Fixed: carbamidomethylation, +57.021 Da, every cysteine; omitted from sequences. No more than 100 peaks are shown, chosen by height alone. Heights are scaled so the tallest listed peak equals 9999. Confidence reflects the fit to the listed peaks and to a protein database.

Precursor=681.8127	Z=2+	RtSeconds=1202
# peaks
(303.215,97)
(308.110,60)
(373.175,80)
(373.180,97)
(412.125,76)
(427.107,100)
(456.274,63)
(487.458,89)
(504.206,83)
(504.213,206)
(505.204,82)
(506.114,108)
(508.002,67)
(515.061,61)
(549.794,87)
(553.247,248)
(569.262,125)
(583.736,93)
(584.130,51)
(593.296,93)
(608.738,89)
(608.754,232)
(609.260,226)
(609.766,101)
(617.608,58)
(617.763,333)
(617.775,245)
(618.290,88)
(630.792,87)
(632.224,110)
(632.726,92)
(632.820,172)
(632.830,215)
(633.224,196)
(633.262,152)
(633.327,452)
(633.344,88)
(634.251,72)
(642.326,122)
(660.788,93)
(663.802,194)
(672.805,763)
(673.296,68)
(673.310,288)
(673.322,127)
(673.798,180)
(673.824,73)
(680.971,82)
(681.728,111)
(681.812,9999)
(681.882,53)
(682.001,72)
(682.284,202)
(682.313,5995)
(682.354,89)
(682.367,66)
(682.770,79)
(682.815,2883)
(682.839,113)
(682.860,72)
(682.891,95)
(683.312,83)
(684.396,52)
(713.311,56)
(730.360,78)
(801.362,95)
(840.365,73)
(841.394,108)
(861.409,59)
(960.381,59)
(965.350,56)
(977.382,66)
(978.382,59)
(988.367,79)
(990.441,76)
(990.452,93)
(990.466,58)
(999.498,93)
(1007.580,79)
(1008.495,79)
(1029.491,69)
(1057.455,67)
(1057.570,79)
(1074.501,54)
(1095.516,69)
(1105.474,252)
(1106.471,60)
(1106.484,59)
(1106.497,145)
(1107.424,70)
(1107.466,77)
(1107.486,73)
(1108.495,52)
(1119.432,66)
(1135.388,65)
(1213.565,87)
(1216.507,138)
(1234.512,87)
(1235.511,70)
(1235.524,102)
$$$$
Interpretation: KEDMEY[+79.9663]ALRK
Match probability: 0.99
Close rivals: none
Modified residues: phosphorylation on Y6
Elemental formula: C55H92N15O21PS
Theoretical neutral mass: 1361.6051 Da
Precursor mass error: +4.2 ppm
Bond coverage: 7 of 9
From protein: Serine/arginine-rich splicing factor 9 (SRSF9, Q13242)
Location: 155-164
Organism: Homo sapiens
Ions assigned: 303.22: y2 | 373.18: b3 | 504.21: b4 | 553.25: y8 2+ | 608.75: b9 2+ | 609.26: b9 2+ isotope | 609.77: b9 2+ 2nd isotope | 617.76: y9 2+ | 632.82: parent-H3PO4 2+ | 633.26: b5 | 672.81: parent-H2O 2+ | 673.30: parent-NH3 2+ | 673.31: parent-H2O 2+ isotope | 681.81: parent 2+ | 730.36: y5 | 841.39: y6-H2O | 990.45: y7 | 1105.47: y8 | 1106.47: y8 isotope | 1106.48: y8 isotope | 1216.51: b9 | 1234.51: y9 | 1235.51: y9 isotope | 1235.52: y9 isotope

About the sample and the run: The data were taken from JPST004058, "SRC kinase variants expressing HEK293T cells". The biological material was derived from Homo sapiens. Sample conditions: strain: HEK293T; material: cell lysate; extract: TiO2 phosphopeptide enrichment. Proteins were digested with trypsin.